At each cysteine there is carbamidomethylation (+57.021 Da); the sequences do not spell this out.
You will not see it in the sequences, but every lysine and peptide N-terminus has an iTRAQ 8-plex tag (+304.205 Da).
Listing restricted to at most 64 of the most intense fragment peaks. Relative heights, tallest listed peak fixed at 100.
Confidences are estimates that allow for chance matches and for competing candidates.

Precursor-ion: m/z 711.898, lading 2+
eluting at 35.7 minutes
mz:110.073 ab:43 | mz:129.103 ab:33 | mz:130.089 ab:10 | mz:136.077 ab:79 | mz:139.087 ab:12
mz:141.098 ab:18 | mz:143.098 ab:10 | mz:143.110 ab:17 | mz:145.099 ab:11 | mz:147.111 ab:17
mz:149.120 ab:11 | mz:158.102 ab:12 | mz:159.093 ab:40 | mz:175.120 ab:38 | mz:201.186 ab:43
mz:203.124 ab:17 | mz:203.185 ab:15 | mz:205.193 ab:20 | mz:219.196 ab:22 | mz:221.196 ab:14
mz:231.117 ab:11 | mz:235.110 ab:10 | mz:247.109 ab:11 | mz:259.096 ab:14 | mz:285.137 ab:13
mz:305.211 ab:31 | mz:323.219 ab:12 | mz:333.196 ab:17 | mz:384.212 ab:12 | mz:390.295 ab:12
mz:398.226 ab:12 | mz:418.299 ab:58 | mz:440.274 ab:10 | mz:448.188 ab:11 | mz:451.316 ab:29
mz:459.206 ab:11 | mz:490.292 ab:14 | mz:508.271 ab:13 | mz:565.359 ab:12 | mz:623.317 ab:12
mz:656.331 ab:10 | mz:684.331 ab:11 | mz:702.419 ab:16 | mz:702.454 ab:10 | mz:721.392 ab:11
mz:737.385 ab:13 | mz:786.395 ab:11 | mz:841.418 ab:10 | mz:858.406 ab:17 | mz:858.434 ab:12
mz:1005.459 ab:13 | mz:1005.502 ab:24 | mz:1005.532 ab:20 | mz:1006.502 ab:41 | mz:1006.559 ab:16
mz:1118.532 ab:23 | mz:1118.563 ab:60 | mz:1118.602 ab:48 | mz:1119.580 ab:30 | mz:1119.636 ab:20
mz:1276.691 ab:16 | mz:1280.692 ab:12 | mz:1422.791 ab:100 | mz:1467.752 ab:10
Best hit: IFHVNWFR (prob. 0.98)
Mods: only the fixed ones; Formula: C63[13C]7H99N18[15N]O13; Share of listed intensity explained: 31%; Backbone bonds with an ion: 5 of 7; Order not fixed by the main ion series: V4-N5, W6-F7
Peak assignments: 175.120 (y1), 508.271 (y3), 721.392 (y5), 858.434 (y6), 1005.502 (y7), 418.299 (b1), 565.359 (b2), 702.419 (b3), 841.418 (y6-NH3), 390.295 (a1), 1422.791 (precursor), 110.073 (Imm-H), 159.093 (Imm-W), 305.211 (intact tag)

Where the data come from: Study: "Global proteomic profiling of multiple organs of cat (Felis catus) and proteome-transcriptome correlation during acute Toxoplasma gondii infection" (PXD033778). The sample was sourced from Felis catus. Sample conditions: time: 7 days post-infection. Protease for the digest: trypsin. The data come from TripleTOF 5600.